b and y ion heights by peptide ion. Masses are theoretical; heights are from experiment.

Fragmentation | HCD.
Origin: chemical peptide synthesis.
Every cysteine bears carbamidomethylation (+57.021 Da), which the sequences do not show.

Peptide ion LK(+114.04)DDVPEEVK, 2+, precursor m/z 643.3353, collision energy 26
147.113(10) [y(1)]; 246.181(16) [y(2)]; 356.229(24) [b(2)]; 375.224(5) [y(3)]; 471.256(9) [b(3)]
504.266(2) [y(4)]; 520.748(3) [b(8)++]; 570.283(1) [b(9)++]; 586.793(49) [y(9)++]; 601.319(65) [y(5)]
685.352(36) [b(5)]; 700.388(16) [y(6)]; 815.415(17) [y(7)]; 911.447(4) [b(7)]; 930.441(100) [y(8)]
1040.490(14) [b(8)]; 1139.558(9) [b(9)]; 1172.579(4) [y(9)]

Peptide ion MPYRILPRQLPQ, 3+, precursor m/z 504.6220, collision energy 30
147.076(3) [y(1)]; 244.129(8) [y(2)]; 331.178(2) [b(5)++]; 387.720(3) [b(6)++]; 514.297(2) [b(8)++]
578.326(20) [b(9)++]; 634.868(100) [b(10)++]; 642.383(5) [y(10)++]; 661.349(2) [b(5)]; 683.395(5) [b(11)++]
690.909(49) [y(11)++]; 738.426(5) [y(6)]

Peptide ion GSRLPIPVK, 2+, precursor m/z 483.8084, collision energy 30
147.113(42) [y(1)]; 246.181(5) [y(2)]; 256.153(9) [b(5)++]; 301.162(5) [b(3)]; 312.695(5) [b(6)++]
343.234(51) [y(3)]; 361.221(55) [b(7)++]; 410.756(4) [b(8)++]; 414.246(5) [b(4)]; 511.299(4) [b(5)]
553.371(2) [y(5)]; 624.383(100) [b(6)]; 666.455(1) [y(6)]; 721.436(2) [b(7)]; 820.504(37) [b(8)]

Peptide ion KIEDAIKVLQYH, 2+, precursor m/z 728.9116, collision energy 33
156.077(100) [y(1)]; 242.186(8) [b(2)]; 319.140(31) [y(2)]; 371.229(10) [b(3)]; 447.199(8) [y(3)]
486.256(8) [b(4)]; 543.801(2) [y(9)++]; 557.293(7) [b(5)]; 560.283(13) [y(4)]; 608.322(7) [y(10)++]
651.377(1) [b(11)++]; 659.351(9) [y(5)]; 664.864(6) [y(11)++]; 670.377(13) [b(6)]; 787.446(12) [y(6)]
798.472(4) [b(7)]; 897.540(7) [b(8)]; 900.530(5) [y(7)]; 971.567(5) [y(8)]; 1010.624(4) [b(9)]
1086.594(4) [y(9)]; 1138.683(4) [b(10)]; 1215.637(7) [y(10)]; 1301.746(4) [b(11)]; 1328.721(2) [y(11)]

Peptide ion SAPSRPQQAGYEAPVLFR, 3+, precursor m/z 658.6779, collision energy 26
159.076(18) [b(2)]; 175.119(3) [y(1)]; 316.200(24) [y(5)++]; 322.187(3) [y(2)]; 351.719(5) [y(6)++]
426.720(3) [b(8)++]; 435.271(5) [y(3)]; 462.238(6) [b(9)++]; 490.749(6) [b(10)++]; 497.771(2) [y(8)++]
499.262(4) [b(5)]; 534.340(4) [y(4)]; 572.281(6) [b(11)++]; 631.393(69) [y(5)]; 636.802(8) [b(12)++]
672.321(4) [b(13)++]; 702.430(31) [y(6)]; 724.374(3) [b(7)]; 738.386(3) [y(13)++]; 816.436(3) [y(14)++]
831.472(27) [y(7)]; 852.432(4) [b(8)]; 859.952(11) [y(15)++]; 900.457(3) [b(17)++]; 908.479(100) [y(16)++]
923.469(3) [b(9)]; 980.491(9) [b(10)]; 994.536(8) [y(8)]; 1051.557(17) [y(9)]; 1122.594(5) [y(10)]
1143.554(2) [b(11)]; 1272.597(1) [b(12)]; 1343.634(2) [b(13)]

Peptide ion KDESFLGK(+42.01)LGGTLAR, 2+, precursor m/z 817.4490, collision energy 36
175.119(17) [y(1)]; 244.129(13) [b(2)]; 246.156(4) [y(2)]; 359.240(3) [y(3)]; 373.172(4) [b(3)]
460.204(2) [b(4)]; 460.288(3) [y(4)]; 517.309(7) [y(5)]; 574.331(35) [y(6)]; 607.272(6) [b(5)]
687.415(32) [y(7)]; 720.356(3) [b(6)]; 777.378(3) [b(7)]; 857.520(20) [y(8)]; 914.542(100) [y(9)]
947.483(2) [b(8)]; 1027.626(60) [y(10)]; 1174.694(26) [y(11)]; 1261.726(29) [y(12)]; 1390.769(17) [y(13)]
1505.796(23) [y(14)]

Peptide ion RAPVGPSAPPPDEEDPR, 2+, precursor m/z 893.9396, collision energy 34
175.119(7) [y(1)]; 272.172(100) [y(2)]; 645.284(4) [y(5)]; 736.410(5) [b(8)]; 1051.469(2) [y(9)]
1142.595(13) [b(12)]; 1271.638(1) [b(13)]; 1400.680(2) [b(14)]; 1515.707(55) [b(15)]

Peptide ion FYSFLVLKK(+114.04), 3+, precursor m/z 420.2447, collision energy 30
261.156(60) [y(1)]; 311.139(43) [b(2)]; 357.747(4) [y(5)++]; 389.251(77) [y(2)]; 398.171(35) [b(3)]
502.335(100) [y(3)]; 545.239(6) [b(4)]; 601.403(90) [y(4)]; 658.324(4) [b(5)]; 714.487(69) [y(5)]
861.556(11) [y(6)]; 948.588(8) [y(7)]